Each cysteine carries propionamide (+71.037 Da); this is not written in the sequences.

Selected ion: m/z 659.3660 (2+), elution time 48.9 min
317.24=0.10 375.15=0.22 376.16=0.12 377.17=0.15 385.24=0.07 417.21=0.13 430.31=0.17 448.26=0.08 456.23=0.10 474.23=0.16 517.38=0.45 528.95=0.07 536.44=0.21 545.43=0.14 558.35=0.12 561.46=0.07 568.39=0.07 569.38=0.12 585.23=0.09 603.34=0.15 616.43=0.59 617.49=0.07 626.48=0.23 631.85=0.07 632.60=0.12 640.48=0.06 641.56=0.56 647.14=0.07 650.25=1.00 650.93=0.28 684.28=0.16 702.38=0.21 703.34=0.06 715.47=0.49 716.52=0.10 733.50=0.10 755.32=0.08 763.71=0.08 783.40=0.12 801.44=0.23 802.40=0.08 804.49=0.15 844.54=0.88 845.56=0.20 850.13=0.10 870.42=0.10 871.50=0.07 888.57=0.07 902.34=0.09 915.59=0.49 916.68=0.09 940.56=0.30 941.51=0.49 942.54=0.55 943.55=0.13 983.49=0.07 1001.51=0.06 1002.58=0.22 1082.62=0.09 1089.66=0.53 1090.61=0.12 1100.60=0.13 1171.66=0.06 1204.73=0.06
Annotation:
317.24	y3 +VAK
430.31	y4 +L
517.38	y5 +S
616.43	y6 +V
715.47	y7 +V
844.54	y8 +E
915.59	y9 +A
1002.58	y10 +S
1089.66	y11 +S
545.43	y11 2+
1204.73	y12 +D
474.23	b5
603.34	b6 +E
702.38	b7 +V
801.44	b8 +V
888.57	b9 +S
1001.51	b10 +L
1100.60	b11 +V
1171.66	b12 +A
385.24	b4-H2O
456.23	b5-H2O
585.23	b6-H2O
684.28	b7-H2O
783.40	b8-H2O
870.42	b9-H2O
983.49	b10-H2O
1082.62	b11-H2O
375.15	a4
650.25	precursor-H2O 2+
617.49	y6 isotope
703.34	b7 isotope
716.52	y7 isotope
802.40	b8 isotope
845.56	y8 isotope
871.50	b9-H2O isotope
916.68	y9 isotope
1090.61	y11 isotope
Candidate: LDSSAEVVSLVAK 99%
Modified residues: none
Calculated monoisotopic mass: 1316.7187 Da
Mass error: -1.0 ppm
Bonds covered: 12 of 12
Neutral mass: 1316.717 Da
Order not fixed by the main ion series: none

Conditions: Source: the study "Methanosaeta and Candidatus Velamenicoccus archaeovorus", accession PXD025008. Recorded for this sample: run type: fraction series; organism: Methanosaeta and Candidatus Velamenicoccus archaeovorus (enrichment culture); material: cells; medium: methanogenic medium with limonene as carbon source; fraction: gel slice 10. Peptides were generated by digestion with trypsin. Spectra were recorded on LTQ Orbitrap Velos using CID fragmentation. The fragment scans are low resolution (about ±0.5 m/z).